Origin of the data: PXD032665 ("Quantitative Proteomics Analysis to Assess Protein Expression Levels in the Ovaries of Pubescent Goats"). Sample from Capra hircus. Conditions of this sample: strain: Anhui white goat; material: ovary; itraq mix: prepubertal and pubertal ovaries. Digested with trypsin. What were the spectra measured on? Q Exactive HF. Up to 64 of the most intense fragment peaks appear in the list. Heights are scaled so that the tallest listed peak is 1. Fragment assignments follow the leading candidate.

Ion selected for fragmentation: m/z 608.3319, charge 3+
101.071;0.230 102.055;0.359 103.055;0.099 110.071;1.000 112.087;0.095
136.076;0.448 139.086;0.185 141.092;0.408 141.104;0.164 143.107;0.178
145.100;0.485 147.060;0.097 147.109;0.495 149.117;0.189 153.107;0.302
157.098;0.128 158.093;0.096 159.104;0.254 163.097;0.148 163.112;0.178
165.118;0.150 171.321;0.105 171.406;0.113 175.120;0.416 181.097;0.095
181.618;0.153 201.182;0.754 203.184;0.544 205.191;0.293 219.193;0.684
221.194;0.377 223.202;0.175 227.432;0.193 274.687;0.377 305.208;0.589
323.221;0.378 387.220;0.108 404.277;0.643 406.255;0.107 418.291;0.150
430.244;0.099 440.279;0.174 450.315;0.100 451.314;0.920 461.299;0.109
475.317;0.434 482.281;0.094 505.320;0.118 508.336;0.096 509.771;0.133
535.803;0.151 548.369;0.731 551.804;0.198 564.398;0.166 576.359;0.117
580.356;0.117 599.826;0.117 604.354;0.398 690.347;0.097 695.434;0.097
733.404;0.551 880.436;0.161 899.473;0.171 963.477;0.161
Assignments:
102.055	imm E
274.687	y2^2
305.208	cleaved tag
404.277	b1
451.314	y1
475.317	b2
548.369	y2
576.359	a3
604.354	b3
695.434	y3
733.404	b4
880.436	b5
963.477	b6-H2O
Peptide: (itraq8)-VAEEM(ox)TFFPK(itraq8) - 99%
Formula: C70[13C]14H131N17[15N]2O23S
Share of listed intensity explained: 32%
Backbone bonds with an ion: 8 of 9
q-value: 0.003
Order not fixed by the main ion series: T6-F7